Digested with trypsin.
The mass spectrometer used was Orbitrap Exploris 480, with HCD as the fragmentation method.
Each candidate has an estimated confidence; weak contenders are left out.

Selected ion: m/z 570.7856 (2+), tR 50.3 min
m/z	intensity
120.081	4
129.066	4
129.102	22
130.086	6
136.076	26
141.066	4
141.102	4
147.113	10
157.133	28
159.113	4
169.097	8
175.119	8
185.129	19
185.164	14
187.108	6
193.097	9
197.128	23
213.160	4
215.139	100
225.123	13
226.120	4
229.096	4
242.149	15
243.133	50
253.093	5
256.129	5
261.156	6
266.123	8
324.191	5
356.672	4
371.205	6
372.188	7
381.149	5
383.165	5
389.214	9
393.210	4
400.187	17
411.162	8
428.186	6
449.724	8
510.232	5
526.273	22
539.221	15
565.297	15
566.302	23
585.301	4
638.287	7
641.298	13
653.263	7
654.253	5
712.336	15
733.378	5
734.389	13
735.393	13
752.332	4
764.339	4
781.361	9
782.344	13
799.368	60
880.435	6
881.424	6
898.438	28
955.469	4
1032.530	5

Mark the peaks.
- 129.102: y1-H2O
- 130.086: y1-NH3
- 147.113: y1
- 159.113: int(VS-CO)
- 169.097: int(VS-H2O)
- 185.164: int(LV-CO)
- 187.108: int(VS)
- 213.160: int(LV)
- 215.139: a2
- 225.123: b2-H2O
- 243.133: b2
- 253.093: int(DH)
- 261.156: y2
- 266.123: int(HQ)
- 324.191: b3-H2O
- 356.672: y6++
- 371.205: y3-H2O
- 372.188: y3-NH3
- 381.149: int(DHQ)
- 389.214: y3
- 400.187: y7++
- 411.162: int(SADH)
- 449.724: y8++
- 526.273: y4
- 641.298: y5
- 712.336: y6
- 781.361: y7-H2O
- 782.344: y7-NH3
- 799.368: y7
- 898.438: y8

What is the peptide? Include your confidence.
ELVSADHQNK, 0.99

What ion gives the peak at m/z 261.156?
Peak at m/z 261.156, assigned y2: the last 2 residues (NK), charge 1+.

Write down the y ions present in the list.
y1, y2, y3, y4, y5, y6, y7 and y8.